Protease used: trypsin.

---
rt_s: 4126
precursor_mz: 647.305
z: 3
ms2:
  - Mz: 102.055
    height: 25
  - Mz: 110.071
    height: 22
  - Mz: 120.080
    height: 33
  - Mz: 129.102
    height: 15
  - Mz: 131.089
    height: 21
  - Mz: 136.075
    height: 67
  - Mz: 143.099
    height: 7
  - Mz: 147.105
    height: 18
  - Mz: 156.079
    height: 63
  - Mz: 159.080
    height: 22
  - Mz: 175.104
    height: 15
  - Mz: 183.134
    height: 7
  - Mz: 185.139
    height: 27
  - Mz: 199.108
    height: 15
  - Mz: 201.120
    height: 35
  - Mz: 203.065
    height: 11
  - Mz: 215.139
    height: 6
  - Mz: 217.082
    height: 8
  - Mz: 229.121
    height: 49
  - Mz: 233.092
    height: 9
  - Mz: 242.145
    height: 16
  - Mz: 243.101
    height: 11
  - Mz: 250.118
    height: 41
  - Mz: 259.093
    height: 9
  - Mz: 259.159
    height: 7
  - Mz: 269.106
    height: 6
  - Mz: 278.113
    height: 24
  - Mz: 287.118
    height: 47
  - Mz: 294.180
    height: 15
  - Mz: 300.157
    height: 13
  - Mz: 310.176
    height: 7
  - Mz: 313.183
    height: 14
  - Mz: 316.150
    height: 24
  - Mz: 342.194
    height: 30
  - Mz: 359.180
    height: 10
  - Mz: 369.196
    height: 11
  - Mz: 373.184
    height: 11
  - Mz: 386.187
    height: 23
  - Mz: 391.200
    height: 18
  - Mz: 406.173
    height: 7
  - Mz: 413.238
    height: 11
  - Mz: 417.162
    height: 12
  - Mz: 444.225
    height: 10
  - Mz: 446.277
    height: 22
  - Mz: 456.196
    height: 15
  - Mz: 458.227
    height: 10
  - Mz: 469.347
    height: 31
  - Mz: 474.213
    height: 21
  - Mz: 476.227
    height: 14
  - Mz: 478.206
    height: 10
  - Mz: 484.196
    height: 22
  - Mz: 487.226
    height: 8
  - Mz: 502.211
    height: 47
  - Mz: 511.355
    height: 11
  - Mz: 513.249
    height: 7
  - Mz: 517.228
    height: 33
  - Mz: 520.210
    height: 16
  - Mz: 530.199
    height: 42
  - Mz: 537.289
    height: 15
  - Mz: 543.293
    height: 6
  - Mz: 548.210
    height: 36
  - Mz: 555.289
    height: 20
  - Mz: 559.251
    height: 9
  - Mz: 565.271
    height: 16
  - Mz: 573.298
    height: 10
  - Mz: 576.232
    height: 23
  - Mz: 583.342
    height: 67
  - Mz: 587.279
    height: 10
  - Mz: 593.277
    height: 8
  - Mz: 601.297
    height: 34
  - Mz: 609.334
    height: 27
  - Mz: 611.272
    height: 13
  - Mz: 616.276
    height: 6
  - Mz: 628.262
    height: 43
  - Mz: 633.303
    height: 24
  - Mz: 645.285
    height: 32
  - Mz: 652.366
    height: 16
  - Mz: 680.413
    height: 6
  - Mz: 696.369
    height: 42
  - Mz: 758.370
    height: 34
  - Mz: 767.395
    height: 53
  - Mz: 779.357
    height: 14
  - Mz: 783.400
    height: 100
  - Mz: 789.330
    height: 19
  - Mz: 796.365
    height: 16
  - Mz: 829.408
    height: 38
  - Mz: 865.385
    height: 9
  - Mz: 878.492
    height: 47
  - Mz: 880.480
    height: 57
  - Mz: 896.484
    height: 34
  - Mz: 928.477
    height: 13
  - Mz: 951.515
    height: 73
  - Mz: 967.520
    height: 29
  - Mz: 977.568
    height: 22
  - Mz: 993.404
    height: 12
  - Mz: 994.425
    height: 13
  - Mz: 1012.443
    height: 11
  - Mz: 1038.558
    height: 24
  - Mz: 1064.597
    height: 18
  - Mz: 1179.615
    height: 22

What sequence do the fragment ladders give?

Neutral mass 1938.893 Da (precursor m/z 647.305, 3+).

y series from the C-terminal end, starting value H2O + H+ (19.018):
y1 156.079: +137.061 = H
y2 287.118: +131.039 = M
y3 386.187: +99.069 = V
y4 517.228: +131.041 = M
y5 645.285: +128.057 = Q
y6 758.370: +113.085 = L/I
y7 829.408: +71.038 = A
y8 928.477: +99.069 = V
Going from the last y ion to the whole peptide (MH+): 1011.42 = an unresolved gap

b-ion ladder, read starting at the N-terminus, from a single proton (1.007):
b2 278.113: +277.106 = possibly N + Y (order not shown)
b3 391.200: +113.087 = L/I
b5 633.303: +242.103 = possibly N + Q (order not shown)
b6 796.365: +163.062 = Y
b8 1012.443: +216.078 = possibly C + L/I, or D + T, or E + S (order not shown)

So far the sequence reads <277.106>L<242.103>Y<216.078>VALQMVMH, with masses in place of the unread parts. L = Leu or Ile.

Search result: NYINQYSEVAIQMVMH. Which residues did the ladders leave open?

The gap of 277.106 is NY, calculated 277.106.
The gap of 242.103 is NQ, calculated 242.102.
The gap of 216.078 is SE, calculated 216.075.
Calculated mass 1938.897 Da; observed 1938.893 Da.

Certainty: high, 99%
Matched peaks:
y1+ +H 156.079
y2+ +M 287.118
y3+ +V 386.187
y4+ +M 517.228
y5+ +Q 645.285
y6+ +I 758.370
y7+ +A 829.408
y8+ +V 928.477
b2+ +NY 278.113
b3+ +I 391.200
b5+ +NQ 633.303
b6+ +Y 796.365
b8+ +SE 1012.443
y2-H2O+ 269.106
y5-NH3+ 628.262
b3-H2O+ 373.184
b4-H2O+ 487.226
b5-NH3+ 616.276
b7-H2O+ 865.385
b8-H2O+ 994.425
a2+ 250.118
int. EVA 300.157
int. SEV 316.150
int. NQY 406.173
int. EVAI 413.238
int. AIQM 444.225
imm E 102.055
imm H 110.071
imm Y 136.075